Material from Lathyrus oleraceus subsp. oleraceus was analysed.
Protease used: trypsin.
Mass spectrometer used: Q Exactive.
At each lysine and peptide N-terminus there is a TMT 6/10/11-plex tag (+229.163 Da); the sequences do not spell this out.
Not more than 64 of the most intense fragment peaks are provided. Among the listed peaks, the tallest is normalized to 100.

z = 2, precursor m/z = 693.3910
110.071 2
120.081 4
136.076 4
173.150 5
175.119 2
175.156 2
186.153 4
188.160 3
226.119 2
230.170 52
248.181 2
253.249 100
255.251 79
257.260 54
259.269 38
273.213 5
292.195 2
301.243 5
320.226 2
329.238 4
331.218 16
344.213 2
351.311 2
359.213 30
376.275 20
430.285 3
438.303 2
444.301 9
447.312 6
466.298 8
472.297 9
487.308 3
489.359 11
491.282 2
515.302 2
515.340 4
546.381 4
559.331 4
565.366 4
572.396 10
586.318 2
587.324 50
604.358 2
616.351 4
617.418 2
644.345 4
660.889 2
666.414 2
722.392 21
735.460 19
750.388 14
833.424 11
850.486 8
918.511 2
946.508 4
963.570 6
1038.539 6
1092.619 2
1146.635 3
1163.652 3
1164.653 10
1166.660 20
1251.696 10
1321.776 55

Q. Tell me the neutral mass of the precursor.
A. Taking the proton mass 1.00728 off the m/z and then multiplying by 2 gives 1384.767 Da.

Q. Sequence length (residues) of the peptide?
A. Length: 7 residues.

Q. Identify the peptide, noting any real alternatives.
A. EIDYM[+15.9949]LK
Confidence: 0.98

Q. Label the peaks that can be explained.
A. immonium Y (136.076); whole tag (230.170); a1 (331.218); b1 (359.213); y1 (376.275); a2 (444.301); b2 (472.297); y2 (489.359); a3 (559.331); y3-64 (572.396); b3 (587.324); a4 (722.392); y4-64 (735.460); b4 (750.388); b5-64 (833.424); y5-64 (850.486); b6-64 (946.508); y6-64 (963.570)

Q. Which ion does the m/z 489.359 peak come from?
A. Peak at m/z 489.359, assigned y2: the last 2 residues (LK), charge 1+.

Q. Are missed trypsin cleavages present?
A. No site was missed.

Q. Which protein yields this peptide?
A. Ribulose bisphosphate carboxylase small subunit (KIW84_040443, A0A9D4X7I8, Pisum sativum), residues 95 to 101.